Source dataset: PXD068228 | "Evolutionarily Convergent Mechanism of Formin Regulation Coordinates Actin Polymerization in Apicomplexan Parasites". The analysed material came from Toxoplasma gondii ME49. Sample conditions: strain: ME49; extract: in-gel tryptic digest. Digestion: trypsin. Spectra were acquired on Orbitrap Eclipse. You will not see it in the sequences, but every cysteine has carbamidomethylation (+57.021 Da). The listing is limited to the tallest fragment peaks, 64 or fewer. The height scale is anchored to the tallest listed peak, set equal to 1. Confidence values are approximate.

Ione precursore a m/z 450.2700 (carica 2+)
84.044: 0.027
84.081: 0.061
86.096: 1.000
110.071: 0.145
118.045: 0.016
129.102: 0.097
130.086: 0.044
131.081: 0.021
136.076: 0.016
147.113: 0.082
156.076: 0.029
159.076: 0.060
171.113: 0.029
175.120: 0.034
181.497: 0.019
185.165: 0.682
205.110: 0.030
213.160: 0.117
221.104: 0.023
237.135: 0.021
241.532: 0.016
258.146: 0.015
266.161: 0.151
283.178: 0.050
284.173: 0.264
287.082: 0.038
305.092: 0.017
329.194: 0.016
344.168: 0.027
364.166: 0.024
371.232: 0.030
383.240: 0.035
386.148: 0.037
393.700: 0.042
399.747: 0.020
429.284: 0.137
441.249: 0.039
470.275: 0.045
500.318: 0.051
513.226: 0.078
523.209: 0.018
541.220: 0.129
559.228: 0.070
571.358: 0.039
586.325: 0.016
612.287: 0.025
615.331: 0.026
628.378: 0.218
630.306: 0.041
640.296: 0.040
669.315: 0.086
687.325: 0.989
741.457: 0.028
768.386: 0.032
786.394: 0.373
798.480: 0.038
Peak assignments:
mz,ion
147.113,y1
429.284,y4
500.318,y5
571.358,y6
628.378,y7
741.457,y8
371.232,y8++
798.480,y9
399.747,y9++
159.076,b2
129.102,y1-H2O
130.086,y1-NH3
131.081,a2
283.178,internal PGK
84.081,imm. K-NH3
86.096,imm. L/I
Peptide call: TGLGAAPGKK
Confidence: 99%
Modified residues: none | Molecular formula: C39H70N12O12 | Calculated monoisotopic mass: 898.5236 Da | Precursor mass error: +2.0 ppm | Matched intensity: 34% | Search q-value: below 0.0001 | Species: Toxoplasma gondii | Measured neutral mass: 898.525 Da | Residues the ladder does not order: P7-K9